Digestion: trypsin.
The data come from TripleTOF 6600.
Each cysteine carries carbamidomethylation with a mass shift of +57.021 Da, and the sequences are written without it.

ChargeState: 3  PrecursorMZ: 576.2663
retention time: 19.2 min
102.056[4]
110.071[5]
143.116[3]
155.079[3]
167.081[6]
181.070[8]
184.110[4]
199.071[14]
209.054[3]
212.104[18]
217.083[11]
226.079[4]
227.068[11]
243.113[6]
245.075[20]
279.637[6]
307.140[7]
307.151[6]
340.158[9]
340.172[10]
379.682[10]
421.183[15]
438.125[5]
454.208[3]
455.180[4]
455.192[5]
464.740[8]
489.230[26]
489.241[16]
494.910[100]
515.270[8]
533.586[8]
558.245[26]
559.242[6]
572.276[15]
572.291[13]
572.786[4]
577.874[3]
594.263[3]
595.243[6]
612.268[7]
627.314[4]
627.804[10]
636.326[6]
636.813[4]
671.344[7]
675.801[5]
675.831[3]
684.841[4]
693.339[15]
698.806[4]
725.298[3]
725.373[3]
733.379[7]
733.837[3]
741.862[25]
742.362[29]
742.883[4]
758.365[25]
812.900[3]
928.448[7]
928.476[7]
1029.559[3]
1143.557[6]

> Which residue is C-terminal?
Lysine (K).

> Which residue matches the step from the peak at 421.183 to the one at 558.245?
They sit 137.062 apart, and that matches histidine (H) (residue mass 137.059).

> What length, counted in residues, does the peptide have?
It has 15 residues.

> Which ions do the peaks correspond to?
y2 +CK 307.140 | y3 +N 421.183 | y4 +H 558.245 | y4(2+) 279.637 | y5 +I 671.344 | y6 +S 758.365 | y6(2+) 379.682 | y8 +GI 928.476 | y8(2+) 464.740 | y9(2+) +T 515.270 | y10 +N 1143.557 | y10(2+) 572.276 | y11(2+) +Q 636.326 | y12(2+) +N 693.339 | y13(2+) +P 741.862 | y13(3+) 494.910 | b2 +ED 245.075 | y11-18(2+) 627.314 | y11-17(2+) 627.804 | y12-17(2+) 684.841 | b2-18 227.068 | a1 102.056 | a2 217.083 | int(PN-28) 184.110 | int(PN) 212.104 | int(NQ) 243.113 | int(PNQ) 340.158 | int(PNQN) 454.208 | int(DPNQ) 455.192 | int(PNQNTG) 612.268 | H immonium 110.071 | y4 M+1 559.242 | y10(2+) M+1 572.786 | y13(2+) M+1 742.362

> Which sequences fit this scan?
EDPNQNTGISIHNCK
Confidence in the match: very strong
Could also be: none close